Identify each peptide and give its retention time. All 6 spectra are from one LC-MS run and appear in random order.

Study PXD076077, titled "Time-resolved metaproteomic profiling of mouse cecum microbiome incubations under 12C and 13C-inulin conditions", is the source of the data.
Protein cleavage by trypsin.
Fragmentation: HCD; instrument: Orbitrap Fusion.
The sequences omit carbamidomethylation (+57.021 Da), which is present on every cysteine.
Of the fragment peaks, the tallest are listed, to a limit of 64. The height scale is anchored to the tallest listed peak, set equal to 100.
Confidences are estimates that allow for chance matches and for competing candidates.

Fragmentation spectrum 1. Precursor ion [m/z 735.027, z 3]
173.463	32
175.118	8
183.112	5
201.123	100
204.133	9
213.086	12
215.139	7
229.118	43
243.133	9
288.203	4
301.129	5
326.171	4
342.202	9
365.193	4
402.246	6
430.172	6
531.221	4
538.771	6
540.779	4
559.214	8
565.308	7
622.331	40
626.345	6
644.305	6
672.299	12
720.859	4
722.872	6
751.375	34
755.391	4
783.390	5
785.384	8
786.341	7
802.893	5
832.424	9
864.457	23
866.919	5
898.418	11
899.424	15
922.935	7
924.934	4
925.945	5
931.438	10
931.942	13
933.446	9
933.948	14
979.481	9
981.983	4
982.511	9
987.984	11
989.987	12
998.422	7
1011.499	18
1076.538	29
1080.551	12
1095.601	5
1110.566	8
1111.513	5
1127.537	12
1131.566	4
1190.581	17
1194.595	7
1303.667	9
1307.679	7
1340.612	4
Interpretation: DLIEEYHLNPDLEGYNLR
Est. probability: 99%
Explained peaks: y1+ (175.12) | y2+ (288.20) | y3+ (402.25) | y4+ (565.31) | y5+ (622.33) | y6+ (751.38) | y7+ (864.46) | y8+ (979.48) | y9+ (1076.54) | y9++ (538.77) | y10+ (1190.58) | y11+ (1303.67) | y12++ (720.86) | y14++ (866.92) | y15++ (931.44) | y16++ (987.98) | b2+ (229.12) | b3+ (342.20) | b9+ (1127.54) | a2+ (201.12) | int(PD) (213.09) | int(IE-CO) (215.14) | int(IE) (243.13) | int(YH) (301.13) | int(PDL) (326.17) | int(HLN) (365.19) | int(EYH) (430.17) | int(EEYH) (559.21) | y15++ isotope (931.94)
tR = 68.6 min

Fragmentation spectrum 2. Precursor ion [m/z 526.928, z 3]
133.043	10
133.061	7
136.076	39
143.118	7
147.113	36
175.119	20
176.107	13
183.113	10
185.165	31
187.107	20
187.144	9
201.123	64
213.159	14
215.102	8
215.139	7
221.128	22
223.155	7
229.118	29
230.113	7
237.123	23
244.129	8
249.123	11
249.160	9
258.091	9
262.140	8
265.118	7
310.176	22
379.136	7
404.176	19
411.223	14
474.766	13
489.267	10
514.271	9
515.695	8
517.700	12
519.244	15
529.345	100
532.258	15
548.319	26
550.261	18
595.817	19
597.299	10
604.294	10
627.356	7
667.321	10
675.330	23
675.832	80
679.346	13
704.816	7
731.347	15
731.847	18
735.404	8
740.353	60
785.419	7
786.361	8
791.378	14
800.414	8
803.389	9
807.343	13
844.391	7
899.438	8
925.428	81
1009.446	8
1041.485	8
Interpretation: VECNQGRPQVTYK
Est. probability: 99%
Explained peaks: y1+ (147.11) | y2+ (310.18) | y3+ (411.22) | y6+ (735.40) | y8++ (474.77) | y10++ (595.82) | y11++ (675.83) | y12++ (740.35) | b2+ (229.12) | y11-NH3++ (667.32) | y12-H2O++ (731.35) | y12-NH3++ (731.85) | a2+ (201.12) | immonium C(cam) (133.04) | immonium Y (136.08)
Probable second peptide in the scan: FTQADGAVDK (2+, m/z 526.26): b2+ (249.12) | y2+ (262.14) | y5+ (489.27) | y6+ (604.29) | y7+ (675.33) | y8+ (803.39)
tR = 11.0 min

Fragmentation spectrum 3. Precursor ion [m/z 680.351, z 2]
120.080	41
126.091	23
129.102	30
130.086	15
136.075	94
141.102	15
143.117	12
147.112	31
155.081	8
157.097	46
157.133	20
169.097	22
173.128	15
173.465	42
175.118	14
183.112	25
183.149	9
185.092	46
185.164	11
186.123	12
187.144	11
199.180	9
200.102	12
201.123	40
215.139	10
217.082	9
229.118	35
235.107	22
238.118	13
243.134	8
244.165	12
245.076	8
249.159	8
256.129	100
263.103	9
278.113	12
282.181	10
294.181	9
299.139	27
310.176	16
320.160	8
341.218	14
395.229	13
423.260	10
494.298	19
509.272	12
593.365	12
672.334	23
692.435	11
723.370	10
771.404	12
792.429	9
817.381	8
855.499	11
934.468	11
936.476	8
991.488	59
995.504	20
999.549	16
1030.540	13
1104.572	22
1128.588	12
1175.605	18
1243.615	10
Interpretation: SPALGYVYNTFK
Est. probability: 99%
Explained peaks: y1+ (147.11) | y2+ (294.18) | y3+ (395.23) | y4+ (509.27) | y5+ (672.33) | y6+ (771.40) | y7+ (934.47) | y8+ (991.49) | y9+ (1104.57) | y10+ (1175.61) | b2+ (185.09) | b3+ (256.13) | y1-H2O+ (129.10) | y1-NH3+ (130.09) | b3-H2O+ (238.12) | a2+ (157.10) | int(PA-CO) (141.10) | int(PA) (169.10) | int(YN) (278.11) | int(PAL) (282.18) | int(GYV) (320.16) | immonium F (120.08) | immonium Y (136.08)
tR = 51.9 min

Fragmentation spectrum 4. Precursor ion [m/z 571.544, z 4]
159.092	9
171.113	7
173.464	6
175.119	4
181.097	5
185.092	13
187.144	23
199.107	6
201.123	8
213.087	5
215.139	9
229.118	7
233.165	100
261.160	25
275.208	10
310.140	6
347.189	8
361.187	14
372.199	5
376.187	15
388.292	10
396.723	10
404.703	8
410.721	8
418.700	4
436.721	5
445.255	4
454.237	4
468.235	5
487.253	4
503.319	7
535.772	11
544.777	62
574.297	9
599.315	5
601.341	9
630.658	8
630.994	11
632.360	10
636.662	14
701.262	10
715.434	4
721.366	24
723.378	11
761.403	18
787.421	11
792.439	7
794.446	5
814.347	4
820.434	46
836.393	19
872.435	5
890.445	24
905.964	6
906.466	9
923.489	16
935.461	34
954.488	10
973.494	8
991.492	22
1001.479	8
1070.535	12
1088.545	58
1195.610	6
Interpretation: FLDPPLHEFVPTEEEDIKK
Est. probability: 99%
Explained peaks: y2+ (275.21) | y3+ (388.29) | y4+ (503.32) | y5+ (632.36) | y6+ (761.40) | y7+ (890.45) | y8+ (991.49) | y9+ (1088.55) | y9++ (544.78) | y15++ (905.96) | y16++ (954.49) | y16+++ (636.66) | b2+ (261.16) | b3+ (376.19) | b7+ (820.43) | b7++ (410.72) | b10+ (1195.61) | y6-H2O++ (372.20) | y7-H2O+ (872.44) | y7-H2O++ (436.72) | y9-H2O+ (1070.54) | y9-H2O++ (535.77) | a2+ (233.17) | a7+ (792.44) | int(PT-CO) (171.11) | int(PT-H2O) (181.10) | int(DP-CO) (185.09) | int(PT) (199.11) | int(LD-CO) (201.12) | int(DP) (213.09) | int(LD) (229.12) | int(DPP) (310.14) | int(PPLH) (445.26) | int(PPLHE) (574.30) | int(PTEEED) (701.26) | int(PPLHEF) (721.37) | int(PLHEFV) (723.38) | y15++ isotope (906.47)
tR = 53.9 min

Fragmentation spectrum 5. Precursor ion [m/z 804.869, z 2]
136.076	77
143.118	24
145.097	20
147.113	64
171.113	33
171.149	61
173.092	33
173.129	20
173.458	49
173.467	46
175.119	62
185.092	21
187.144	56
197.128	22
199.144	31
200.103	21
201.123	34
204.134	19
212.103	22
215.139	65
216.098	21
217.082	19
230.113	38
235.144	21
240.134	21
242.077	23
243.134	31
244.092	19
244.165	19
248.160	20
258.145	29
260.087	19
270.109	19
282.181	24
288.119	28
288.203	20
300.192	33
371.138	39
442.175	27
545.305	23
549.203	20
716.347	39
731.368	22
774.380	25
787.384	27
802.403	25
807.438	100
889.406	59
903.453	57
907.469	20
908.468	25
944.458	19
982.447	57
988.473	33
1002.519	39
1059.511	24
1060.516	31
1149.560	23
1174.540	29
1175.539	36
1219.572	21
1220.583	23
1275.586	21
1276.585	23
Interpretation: EMQAM[+15.9949]VTAADQELR
Est. probability: 99%
Explained peaks: y1+ (175.12) | y2+ (288.20) | y4+ (545.31) | y6+ (731.37) | y7+ (802.40) | y8+ (903.45) | y9+ (1002.52) | y10+ (1149.56) | y11+ (1220.58) | b3-H2O+ (371.14) | b4-H2O+ (442.18)
tR = 31.6 min

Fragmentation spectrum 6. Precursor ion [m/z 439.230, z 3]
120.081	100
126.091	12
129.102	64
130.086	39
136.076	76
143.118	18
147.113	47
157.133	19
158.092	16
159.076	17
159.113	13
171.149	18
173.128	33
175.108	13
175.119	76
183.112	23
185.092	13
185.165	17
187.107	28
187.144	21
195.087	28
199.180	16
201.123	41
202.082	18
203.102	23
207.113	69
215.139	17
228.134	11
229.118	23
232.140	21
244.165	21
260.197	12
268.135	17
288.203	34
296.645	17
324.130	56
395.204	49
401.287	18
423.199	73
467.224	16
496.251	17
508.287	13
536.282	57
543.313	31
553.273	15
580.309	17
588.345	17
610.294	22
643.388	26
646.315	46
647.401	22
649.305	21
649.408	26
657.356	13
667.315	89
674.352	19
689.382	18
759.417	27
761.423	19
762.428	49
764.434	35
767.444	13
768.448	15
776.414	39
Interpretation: GHEVIIGGGTYGR
Est. probability: 99%
Explained peaks: y1+ (175.12) | y2+ (232.14) | y3+ (395.20) | y4+ (496.25) | y5+ (553.27) | y6+ (610.29) | y7+ (667.32) | b2+ (195.09) | b3+ (324.13) | b4+ (423.20) | b5+ (536.28) | y1-NH3+ (158.09) | y5-H2O++ (268.14) | y6-H2O++ (296.65) | y7-H2O+ (649.31) | a5+ (508.29) | int(IGG) (228.13) | immonium Y (136.08)
tR = 17.9 min